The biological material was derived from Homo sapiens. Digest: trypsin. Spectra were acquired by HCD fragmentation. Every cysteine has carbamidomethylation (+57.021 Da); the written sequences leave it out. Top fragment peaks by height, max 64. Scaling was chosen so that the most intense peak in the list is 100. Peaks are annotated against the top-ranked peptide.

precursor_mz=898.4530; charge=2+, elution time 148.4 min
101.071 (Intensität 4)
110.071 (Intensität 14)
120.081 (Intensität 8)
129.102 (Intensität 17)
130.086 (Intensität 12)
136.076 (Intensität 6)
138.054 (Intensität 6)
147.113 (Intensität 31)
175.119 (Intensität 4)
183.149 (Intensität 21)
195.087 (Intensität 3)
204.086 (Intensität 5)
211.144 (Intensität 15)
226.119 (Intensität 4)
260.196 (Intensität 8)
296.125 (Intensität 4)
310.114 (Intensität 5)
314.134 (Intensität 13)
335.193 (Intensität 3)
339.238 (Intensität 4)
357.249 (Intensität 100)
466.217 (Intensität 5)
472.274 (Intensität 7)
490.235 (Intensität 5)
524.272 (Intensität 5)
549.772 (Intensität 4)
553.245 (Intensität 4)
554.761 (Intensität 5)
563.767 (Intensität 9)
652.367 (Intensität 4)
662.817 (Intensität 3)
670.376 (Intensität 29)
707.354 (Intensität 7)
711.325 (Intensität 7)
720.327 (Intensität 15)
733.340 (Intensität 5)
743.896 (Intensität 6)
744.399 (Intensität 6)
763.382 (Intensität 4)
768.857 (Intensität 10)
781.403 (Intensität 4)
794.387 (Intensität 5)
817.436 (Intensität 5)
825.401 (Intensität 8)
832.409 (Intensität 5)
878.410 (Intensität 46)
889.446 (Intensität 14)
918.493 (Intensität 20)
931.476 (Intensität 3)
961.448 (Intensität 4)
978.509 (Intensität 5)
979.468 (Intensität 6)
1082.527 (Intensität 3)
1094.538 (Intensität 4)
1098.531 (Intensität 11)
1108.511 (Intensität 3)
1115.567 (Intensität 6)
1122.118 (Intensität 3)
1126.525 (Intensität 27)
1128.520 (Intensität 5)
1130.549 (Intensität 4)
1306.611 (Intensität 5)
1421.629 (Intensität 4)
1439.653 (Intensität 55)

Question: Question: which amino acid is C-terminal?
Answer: Residue: lysine (K).

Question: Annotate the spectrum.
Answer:
357.25	y3
1439.65	b13
878.41	b8
147.11	y1
670.38	y6
1126.53	b10
183.15	int(PI-CO)
918.49	y8
129.10	y1-H2O
720.33	b13++
211.14	int(PI)
889.45	precursor-H2O++
110.07	immonium H
314.13	int(PTD)
130.09	y1-NH3
1098.53	a10
768.86	b14++
563.77	b10++
120.08	immonium F
260.20	y2
825.40	b15++
711.33	b13-H2O++
472.27	y4
744.40	y13++ iso1
743.90	y13++
310.11	b3
524.27	int(PTDPI)
466.22	b4
554.76	b10-H2O++
490.24	b9++
1306.61	b12-H2O
763.38	b7
652.37	y6-H2O
961.45	b9-H2O
553.25	b5
339.24	y3-H2O
296.13	int(PTD-H2O)
195.09	b2
662.82	b12++
1108.51	b10-H2O

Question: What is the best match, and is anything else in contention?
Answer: HGDRSPIDTFPTDPIK (99%)